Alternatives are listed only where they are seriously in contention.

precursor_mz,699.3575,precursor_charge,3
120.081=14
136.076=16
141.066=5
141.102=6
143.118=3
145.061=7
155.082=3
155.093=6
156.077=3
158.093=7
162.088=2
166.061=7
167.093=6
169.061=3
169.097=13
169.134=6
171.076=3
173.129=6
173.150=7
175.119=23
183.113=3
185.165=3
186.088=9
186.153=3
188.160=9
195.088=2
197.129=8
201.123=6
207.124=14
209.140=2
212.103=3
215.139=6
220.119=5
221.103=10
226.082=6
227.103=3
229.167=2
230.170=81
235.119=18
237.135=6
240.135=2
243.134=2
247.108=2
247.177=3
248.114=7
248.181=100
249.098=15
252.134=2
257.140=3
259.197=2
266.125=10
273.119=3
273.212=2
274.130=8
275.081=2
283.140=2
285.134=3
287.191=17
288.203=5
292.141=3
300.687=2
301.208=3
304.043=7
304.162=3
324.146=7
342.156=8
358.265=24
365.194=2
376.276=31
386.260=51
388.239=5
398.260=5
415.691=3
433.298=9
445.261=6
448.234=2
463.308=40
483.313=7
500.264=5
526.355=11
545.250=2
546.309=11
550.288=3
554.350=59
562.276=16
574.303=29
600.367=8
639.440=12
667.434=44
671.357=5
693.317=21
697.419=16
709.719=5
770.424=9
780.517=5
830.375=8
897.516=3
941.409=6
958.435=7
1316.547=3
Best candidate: [TMT6plex]-GVPALIENDQHMNC[Carbamidomethyl]IR
Conf.: confident
Competing matches: -
Molecular formula: C85[13C]4H147N26[15N]O27S2
Monoisotopic mass: 2095.0506 Da
Error: +0.0 ppm
Matched intensity: 40%
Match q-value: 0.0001
Source protein: Glycogen debranching enzyme (Agl, F8VPN4)
Position in protein: 270-285
Protein's organism: Mus musculus
Order not shown by the fragments: E7-D9
Fragment assignments: 158.093 = y1-NH3, 175.119 = y1, 230.170 = cleaved tag, 259.197 = a1, 287.191 = b1, 288.203 = y2, 358.265 = a2, 386.260 = b2, 415.691 = y6²⁺, 448.234 = y3, 483.313 = b3, 526.355 = a4, 545.250 = y4-NH3, 554.350 = b4, 562.276 = y4, 639.440 = a5, 667.434 = b5, 693.317 = y5, 780.517 = b6, 830.375 = y6, 941.409 = y7-NH3, 958.435 = y7, 1316.547 = y10

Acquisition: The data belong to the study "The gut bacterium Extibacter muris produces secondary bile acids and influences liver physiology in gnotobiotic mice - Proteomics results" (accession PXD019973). Sample organism: Mus musculus. Recorded for this sample: material: liver. The protease here was trypsin. The instrument in this experiment was Q Exactive HF.